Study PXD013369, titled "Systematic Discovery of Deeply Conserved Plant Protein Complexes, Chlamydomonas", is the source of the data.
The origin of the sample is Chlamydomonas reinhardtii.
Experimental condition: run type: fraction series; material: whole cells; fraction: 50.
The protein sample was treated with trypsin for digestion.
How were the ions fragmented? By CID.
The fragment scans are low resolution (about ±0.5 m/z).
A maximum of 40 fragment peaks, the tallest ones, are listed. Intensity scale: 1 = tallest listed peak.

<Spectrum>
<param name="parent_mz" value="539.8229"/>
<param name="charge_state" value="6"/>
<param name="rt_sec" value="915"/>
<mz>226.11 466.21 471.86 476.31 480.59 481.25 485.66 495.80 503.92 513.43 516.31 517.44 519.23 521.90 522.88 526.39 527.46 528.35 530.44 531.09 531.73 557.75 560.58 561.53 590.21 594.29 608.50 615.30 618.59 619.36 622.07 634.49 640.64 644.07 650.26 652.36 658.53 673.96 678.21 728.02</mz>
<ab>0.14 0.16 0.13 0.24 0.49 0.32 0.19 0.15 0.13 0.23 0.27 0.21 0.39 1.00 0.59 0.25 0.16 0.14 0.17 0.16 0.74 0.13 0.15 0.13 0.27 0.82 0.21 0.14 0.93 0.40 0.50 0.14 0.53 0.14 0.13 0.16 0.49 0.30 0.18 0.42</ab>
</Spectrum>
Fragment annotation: [(519.23, "b18+++"), (526.39, "y5"), (594.29, "b20+++ or b14++"), (608.50, "y12++ or y19+++"), (640.64, "y20+++"), (652.36, "b8"), (658.53, "b15++"), (673.96, "b23+++"), (728.02, "y15++")]
Interpretation: AAAAKPAAPKPAAAKPAAPQPAAPKPAAPKPGPKK
Assignment confidence: 90%
Chemical formula: C149H249N43O37 | Theoretical neutral mass: 3232.8925 Da | Mass error: +0.4 ppm | Matched intensity: 29% | Bonds covered: 6 of 34 | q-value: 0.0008 | Organism: Chlamydomonas reinhardtii | Neutral mass: 3232.894 Da